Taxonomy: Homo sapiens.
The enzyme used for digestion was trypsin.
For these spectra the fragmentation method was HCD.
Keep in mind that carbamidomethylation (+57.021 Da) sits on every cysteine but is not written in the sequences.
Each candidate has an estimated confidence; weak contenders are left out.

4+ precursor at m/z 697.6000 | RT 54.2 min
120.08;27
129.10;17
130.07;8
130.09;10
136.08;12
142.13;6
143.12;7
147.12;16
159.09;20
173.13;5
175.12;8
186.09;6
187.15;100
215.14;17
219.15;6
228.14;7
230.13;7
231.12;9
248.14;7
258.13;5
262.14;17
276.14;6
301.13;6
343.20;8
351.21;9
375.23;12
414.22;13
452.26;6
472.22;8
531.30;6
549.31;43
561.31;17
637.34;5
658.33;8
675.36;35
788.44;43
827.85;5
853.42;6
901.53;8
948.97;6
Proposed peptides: {"[Carbamyl]-INDEDKQKILDKCNEIINWLDK": "strong, 90%"}
Modified residues: carbamylation on the N-terminus; Formula: C120H195N33O41S; Calculated mass: 2786.3909 Da; Error: -7.2 ppm; Share of listed intensity explained: 38%; Protein: Heat shock cognate 71 kDa protein (HSPA8, P11142); Protein's organism: Homo sapiens; Observed mass: 2786.371 Da; Residues the ladder does not order: I1-E15
Peaks accounted for:
- y6+, 788.44
- y5+, 675.36
- immonium W, 159.09
- a1+, 129.10
- y2+, 262.14
- y4+, 561.31
- y1+, 147.12
- int. INW, 414.22
- y3+, 375.23
- y1-NH3+, 130.09
- y5-NH3+, 658.33
- y7+, 901.53